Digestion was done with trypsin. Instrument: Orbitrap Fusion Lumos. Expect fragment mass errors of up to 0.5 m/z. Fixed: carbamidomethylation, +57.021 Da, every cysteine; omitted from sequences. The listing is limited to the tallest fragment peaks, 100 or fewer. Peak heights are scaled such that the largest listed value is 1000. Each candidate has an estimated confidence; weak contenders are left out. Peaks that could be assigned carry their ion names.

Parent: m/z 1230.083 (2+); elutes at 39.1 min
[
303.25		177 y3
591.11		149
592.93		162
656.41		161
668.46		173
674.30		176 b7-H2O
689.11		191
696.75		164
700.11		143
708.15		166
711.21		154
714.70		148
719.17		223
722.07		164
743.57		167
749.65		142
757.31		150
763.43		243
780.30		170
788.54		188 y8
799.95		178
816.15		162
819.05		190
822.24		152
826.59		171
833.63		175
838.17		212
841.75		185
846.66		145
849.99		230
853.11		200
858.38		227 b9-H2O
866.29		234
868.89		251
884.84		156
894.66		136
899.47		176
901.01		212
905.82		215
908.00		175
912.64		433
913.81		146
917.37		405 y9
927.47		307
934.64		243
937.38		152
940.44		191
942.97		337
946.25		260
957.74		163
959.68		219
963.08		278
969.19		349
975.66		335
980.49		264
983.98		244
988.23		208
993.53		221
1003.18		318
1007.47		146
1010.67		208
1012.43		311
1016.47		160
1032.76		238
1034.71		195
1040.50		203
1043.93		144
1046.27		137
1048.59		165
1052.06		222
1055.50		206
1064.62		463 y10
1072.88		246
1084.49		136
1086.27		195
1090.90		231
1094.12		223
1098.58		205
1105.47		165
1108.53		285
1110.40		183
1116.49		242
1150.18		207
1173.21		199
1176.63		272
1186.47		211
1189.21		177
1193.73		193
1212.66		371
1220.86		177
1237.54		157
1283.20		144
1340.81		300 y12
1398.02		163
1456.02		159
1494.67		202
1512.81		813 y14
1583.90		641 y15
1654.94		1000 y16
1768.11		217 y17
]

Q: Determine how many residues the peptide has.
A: 24 residues in total.

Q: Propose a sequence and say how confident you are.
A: {"TSETGDTIAAGDYLFEVTAVDGAR": "99%"}

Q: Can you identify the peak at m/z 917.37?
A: It is y9 at m/z 917.37: the last 9 residues (EVTAVDGAR), charge 1+.